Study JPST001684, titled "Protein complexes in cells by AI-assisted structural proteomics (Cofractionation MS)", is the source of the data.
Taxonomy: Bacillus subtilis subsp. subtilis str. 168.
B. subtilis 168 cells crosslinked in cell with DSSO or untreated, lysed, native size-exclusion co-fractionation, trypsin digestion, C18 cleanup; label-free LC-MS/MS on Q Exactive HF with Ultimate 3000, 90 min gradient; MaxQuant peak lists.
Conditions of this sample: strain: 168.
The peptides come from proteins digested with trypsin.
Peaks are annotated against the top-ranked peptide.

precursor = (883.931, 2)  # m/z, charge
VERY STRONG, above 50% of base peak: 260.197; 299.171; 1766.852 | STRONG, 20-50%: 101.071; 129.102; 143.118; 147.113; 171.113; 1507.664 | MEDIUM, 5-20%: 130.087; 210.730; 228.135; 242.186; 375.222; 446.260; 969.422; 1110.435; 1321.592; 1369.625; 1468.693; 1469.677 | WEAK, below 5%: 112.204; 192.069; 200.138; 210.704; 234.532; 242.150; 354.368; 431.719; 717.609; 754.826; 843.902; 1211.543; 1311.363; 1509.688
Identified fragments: {"147.113": "y1", "260.197": "y2", "375.222": "y3", "446.260": "y4", "969.422": "y9", "1211.543": "y11", "1369.625": "y13", "1468.693": "y14", "171.113": "b2", "299.171": "b3", "1321.592": "b13", "1507.664": "b15", "129.102": "y1-H2O", "130.087": "y1-NH3", "242.186": "y2-H2O", "143.118": "a2", "1766.852": "p", "200.138": "internal-QV-CO", "228.135": "internal-QV", "242.150": "internal-IQ", "101.071": "Q immonium"}
Peptide candidates:
* GIQVGTEIMSGPEADIK plus a sodium ion in place of a proton (+21.982 Da), site not determined (90%)
Taxon: Bacillus subtilis
Precursor neutral mass: 1765.847 Da